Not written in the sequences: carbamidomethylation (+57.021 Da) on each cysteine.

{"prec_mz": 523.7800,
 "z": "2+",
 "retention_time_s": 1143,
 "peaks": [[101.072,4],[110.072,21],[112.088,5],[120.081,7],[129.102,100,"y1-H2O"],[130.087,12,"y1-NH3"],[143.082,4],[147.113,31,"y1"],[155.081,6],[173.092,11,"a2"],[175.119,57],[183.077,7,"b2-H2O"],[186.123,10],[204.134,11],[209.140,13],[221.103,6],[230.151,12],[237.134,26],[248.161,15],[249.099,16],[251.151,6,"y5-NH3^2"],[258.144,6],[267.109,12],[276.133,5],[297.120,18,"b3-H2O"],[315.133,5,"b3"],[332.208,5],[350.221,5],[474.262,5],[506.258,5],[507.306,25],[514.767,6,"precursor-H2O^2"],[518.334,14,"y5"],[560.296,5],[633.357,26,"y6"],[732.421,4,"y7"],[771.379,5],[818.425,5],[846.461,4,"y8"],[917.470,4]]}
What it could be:
#1 EANVDAATKK | 95%
PTMs: none | Molecular formula: C43H75N13O17 | Precursor error: +4.8 ppm | Explained intensity: 45% | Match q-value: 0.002 | From protein: Ankyrin-3 (ANK3, Q12955) | Stretches of unproven order: E1-A2, A6-K9

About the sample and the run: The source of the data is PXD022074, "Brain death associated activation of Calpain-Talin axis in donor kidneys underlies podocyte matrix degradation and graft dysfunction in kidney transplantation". The sample originates from Homo sapiens. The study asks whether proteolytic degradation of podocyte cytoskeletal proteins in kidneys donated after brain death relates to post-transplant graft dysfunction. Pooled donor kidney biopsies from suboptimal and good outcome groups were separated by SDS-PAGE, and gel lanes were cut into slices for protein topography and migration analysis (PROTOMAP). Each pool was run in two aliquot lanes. Sample details: run type: fraction series; material: kidney cortex biopsy, pooled; fraction: gel slice 05. The digesting enzyme was trypsin. Instrument: Q Exactive HF.